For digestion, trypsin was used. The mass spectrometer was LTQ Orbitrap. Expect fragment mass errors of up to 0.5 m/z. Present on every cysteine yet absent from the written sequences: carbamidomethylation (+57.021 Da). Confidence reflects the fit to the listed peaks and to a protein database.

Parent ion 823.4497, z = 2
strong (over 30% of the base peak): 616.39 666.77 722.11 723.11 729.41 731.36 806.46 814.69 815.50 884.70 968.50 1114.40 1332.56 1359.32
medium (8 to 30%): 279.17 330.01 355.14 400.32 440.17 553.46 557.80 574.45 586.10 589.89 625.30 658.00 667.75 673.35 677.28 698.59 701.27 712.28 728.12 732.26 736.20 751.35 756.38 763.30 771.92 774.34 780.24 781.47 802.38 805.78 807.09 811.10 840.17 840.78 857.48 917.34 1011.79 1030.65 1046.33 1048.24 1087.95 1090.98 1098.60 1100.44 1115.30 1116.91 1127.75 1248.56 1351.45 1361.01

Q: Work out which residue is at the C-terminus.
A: K = lysine.

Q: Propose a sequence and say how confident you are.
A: AIESMEQQLSELK[+6.0201]K[+6.0201]
ID confidence: 0.99
Runners-up: n/a

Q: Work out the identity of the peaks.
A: 400.32 = y3 | 616.39 = y5 | 729.41 = y6 | 857.48 = y7 | 1114.40 = y9 | 557.80 = y9(2+) | 1332.56 = y11 | 666.77 = y11(2+) | 731.36 = y12(2+) | 917.34 = b8 | 1100.44 = b10-NH3 | 814.69 = parent-H2O(2+) | 1115.30 = y9 isotope

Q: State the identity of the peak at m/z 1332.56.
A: m/z 1332.56 is labelled y11, which refers to the last 11 residues (SMEQQLSELKK), charge 1+.

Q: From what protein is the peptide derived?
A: Nucleoprotein TPR (Tpr, F6ZDS4), residues 1099 to 1112.

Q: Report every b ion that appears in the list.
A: b8.

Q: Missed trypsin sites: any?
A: None were missed.